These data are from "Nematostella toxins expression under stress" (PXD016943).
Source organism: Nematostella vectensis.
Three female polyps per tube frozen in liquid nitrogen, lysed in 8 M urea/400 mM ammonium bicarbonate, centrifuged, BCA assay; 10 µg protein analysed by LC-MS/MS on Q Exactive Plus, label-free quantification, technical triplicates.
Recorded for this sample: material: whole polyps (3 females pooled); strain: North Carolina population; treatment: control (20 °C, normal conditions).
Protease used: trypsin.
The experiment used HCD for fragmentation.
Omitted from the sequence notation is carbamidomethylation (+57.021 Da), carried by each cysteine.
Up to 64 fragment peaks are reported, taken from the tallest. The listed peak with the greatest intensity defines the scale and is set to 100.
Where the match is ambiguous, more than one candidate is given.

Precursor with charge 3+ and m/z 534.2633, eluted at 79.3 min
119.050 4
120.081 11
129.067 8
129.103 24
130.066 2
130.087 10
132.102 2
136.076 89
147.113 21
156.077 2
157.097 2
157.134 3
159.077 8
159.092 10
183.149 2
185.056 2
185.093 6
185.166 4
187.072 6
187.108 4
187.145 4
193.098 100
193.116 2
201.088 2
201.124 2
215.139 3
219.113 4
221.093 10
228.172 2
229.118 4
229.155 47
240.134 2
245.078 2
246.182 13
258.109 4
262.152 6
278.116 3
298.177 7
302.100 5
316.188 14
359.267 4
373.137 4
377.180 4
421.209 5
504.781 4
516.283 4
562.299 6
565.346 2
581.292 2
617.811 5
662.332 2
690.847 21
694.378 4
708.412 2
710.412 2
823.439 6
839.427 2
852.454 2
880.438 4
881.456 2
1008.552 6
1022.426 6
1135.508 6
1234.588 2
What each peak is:
147.113	y1
246.182	y2
359.267	y3
708.412	y5
823.439	y6
1008.552	y8
504.781	y8^2
562.299	y9^2
662.332	y11^2
690.847	y12^2
221.093	b2
278.116	b3
129.103	y1-18
130.087	y1-17
228.172	y2-18
229.155	y2-17
617.811	y10-18^2
193.098	a2
129.067	int(GA)
201.088	int(AE)
245.078	int(ED)
258.109	int(GAE)
302.100	int(EDG)
373.137	int(GAED)
136.076	immonium Y
159.092	immonium W
Suggested sequence: GYGAEDGKDYWLVK
Confidence: 0.99
Modifications: none
Precursor error: +7.0 ppm
Backbone bonds with an ion: 9 of 13
Protein: Cathepsin L (NEMVEDRAFT_v1g180651, A7RPY5)
Species: Nematostella vectensis
Precursor neutral mass: 1599.768 Da
Residues whose order the peaks leave open: G1-Y2, A4-E5, G7-K8, Y10-W11